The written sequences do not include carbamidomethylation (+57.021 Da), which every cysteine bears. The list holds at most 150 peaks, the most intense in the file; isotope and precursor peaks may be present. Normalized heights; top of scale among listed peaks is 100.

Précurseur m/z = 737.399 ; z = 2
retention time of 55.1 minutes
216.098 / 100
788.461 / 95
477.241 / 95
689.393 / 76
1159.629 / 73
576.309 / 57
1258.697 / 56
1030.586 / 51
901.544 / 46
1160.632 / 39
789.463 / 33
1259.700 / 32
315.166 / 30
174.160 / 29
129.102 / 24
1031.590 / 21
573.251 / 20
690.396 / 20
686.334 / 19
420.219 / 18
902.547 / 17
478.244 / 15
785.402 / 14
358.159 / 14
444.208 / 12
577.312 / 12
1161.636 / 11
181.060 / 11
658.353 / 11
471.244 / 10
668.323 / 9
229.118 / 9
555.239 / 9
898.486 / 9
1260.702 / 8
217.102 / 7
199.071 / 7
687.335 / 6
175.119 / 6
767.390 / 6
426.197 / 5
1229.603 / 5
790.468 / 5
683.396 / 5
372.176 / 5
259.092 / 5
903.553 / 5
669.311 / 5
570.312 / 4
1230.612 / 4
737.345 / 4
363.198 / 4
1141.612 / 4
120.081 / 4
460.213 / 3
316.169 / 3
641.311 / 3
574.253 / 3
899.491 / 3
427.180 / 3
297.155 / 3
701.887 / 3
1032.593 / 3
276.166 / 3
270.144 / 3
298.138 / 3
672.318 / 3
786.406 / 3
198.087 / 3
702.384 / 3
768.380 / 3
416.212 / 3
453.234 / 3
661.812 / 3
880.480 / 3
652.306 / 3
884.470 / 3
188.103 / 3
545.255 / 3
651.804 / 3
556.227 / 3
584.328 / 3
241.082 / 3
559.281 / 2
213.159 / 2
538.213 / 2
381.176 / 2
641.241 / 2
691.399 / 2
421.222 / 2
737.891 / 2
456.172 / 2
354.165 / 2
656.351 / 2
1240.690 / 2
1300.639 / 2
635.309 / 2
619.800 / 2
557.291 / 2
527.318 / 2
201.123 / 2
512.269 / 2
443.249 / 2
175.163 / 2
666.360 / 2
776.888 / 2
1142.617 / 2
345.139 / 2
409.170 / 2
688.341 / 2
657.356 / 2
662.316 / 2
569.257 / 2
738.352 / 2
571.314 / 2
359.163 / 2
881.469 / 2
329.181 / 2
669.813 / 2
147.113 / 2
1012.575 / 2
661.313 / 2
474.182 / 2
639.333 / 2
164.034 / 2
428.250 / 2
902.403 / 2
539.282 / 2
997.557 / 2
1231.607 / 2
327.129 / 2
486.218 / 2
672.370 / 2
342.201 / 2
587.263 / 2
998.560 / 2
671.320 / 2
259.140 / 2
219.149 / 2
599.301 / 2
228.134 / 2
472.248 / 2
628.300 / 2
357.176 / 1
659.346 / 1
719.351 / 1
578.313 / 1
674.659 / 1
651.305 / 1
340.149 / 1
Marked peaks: 175.119 y1 +R, 276.166 y2 +T, 363.198 y3 +S, 420.219 y4 +G, 477.241 y5 +G, 576.309 y6 +V, 689.393 y7 +L, 788.461 y8 +V, 901.544 y9 +I, 1030.586 y10 +E, 1159.629 y11 +E, 1258.697 y12 +V, 216.098 b2 +SQ, 315.166 b3 +V, 444.208 b4 +E, 573.251 b5 +E, 686.334 b6 +I, 785.402 b7 +V, 898.486 b8 +L, 997.557 b9 +V, 259.140 y2-NH3, 460.213 y5-NH3, 559.281 y6-NH3, 672.370 y7-NH3, 1012.575 y10-H2O, 1141.612 y11-H2O, 1240.690 y12-H2O, 198.087 b2-H2O, 199.071 b2-NH3, 297.155 b3-H2O, 298.138 b3-NH3, 426.197 b4-H2O, 427.180 b4-NH3, 555.239 b5-H2O, 556.227 b5-NH3, 668.323 b6-H2O, 669.311 b6-NH3, 767.390 b7-H2O, 768.380 b7-NH3, 880.480 b8-H2O, 188.103 a2, 416.212 a4, 545.255 a5, 201.123 internal VE-CO, 213.159 internal IV, 228.134 internal QV, 229.118 internal VE, 241.082 internal EE-H2O, 259.092 internal EE, 340.149 internal VEE-H2O, 342.201 internal EIV, 354.165 internal EEI-H2O, 357.176 internal QVE, 358.159 internal VEE, 372.176 internal EEI, 471.244 internal VEEI, 486.218 internal QVEE, 217.102 b2 M+1, 316.169 b3 M+1, 359.163 internal VEE M+1, 421.222 y4 M+1, 472.248 internal VEEI M+1, 478.244 y5 M+1, 574.253 b5 M+1, 577.312 y6 M+1, 578.313 y6 M+2, 687.335 b6 M+1, 688.341 b6 M+2, 690.396 y7 M+1, 691.399 y7 M+2, 786.406 b7 M+1, 789.463 y8 M+1, 790.468 y8 M+2, 899.491 b8 M+1, 902.547 y9 M+1, 903.553 y9 M+2, 998.560 b9 M+1, 1031.590 y10 M+1, 1032.593 y10 M+2, 1142.617 y11-H2O M+1, 1160.632 y11 M+1, 1161.636 y11 M+2, 1259.700 y12 M+1, 1260.702 y12 M+2
Sequence: SQVEEIVLVGGSTR
How sure: 99%
Alternative assignments: nothing close
Molecular formula: C62H108N18O23; Protein match: Heat shock protein HSP70 (HSP70, P41797); Position in protein: 328-341; Protein's organism: Candida albicans; Order taken from the database: S1-Q2

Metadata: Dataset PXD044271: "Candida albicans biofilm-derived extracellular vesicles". Biological source: Candida albicans. Experimental condition: strain: SC5314; material: biofilm-derived extracellular vesicles; medium: RPMI 1640 with HEPES; time: 48 h biofilm growth. Digested with trypsin. MS instrument: Q Exactive HF.